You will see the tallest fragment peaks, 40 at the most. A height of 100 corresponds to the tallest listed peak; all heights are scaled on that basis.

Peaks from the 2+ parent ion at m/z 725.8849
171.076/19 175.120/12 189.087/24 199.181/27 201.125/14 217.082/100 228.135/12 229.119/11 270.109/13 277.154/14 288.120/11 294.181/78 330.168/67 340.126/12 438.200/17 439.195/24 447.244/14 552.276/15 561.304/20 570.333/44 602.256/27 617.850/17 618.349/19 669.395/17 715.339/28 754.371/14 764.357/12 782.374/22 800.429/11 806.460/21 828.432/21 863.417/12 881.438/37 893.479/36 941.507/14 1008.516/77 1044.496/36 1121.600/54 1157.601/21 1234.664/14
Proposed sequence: TDLLDSHVYIFK
Confidence in the match: 99%
Mods: none | Monoisotopic mass: 1449.7504 Da | Share of listed intensity explained: 79% | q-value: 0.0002 | Residues whose order the peaks leave open: T1-D2, F11-K12
Peak labels:
- y(2), 294.18
- y(4), 570.33
- y(5), 669.40
- y(6), 806.46
- y(7), 893.48
- y(7)^2, 447.24
- y(8), 1008.52
- y(9), 1121.60
- y(9)^2, 561.30
- y(10), 1234.66
- y(10)^2, 617.85
- b(2), 217.08
- b(3), 330.17
- b(7), 782.37
- b(8), 881.44
- b(9), 1044.50
- b(10), 1157.60
- y(2)-17, 277.15
- b(7)-18, 764.36
- b(8)-18, 863.42
- a(2), 189.09
- a(7), 754.37
- internal DL-28, 201.13
- internal DL, 229.12
- internal DSH, 340.13
- internal DSHV, 439.20
- y(10)^2 M+1, 618.35

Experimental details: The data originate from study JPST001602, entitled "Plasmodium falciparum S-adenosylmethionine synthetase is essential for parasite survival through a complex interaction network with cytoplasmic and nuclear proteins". The sample: organism: Plasmodium falciparum; strain: NF54; extract: streptavidin pull-down of biotinylated proteins; method: nanoLC-MS/MS Orbitrap Exploris 480 DDA positive mode. enzyme=trypsin. Fragmentation was done with HCD.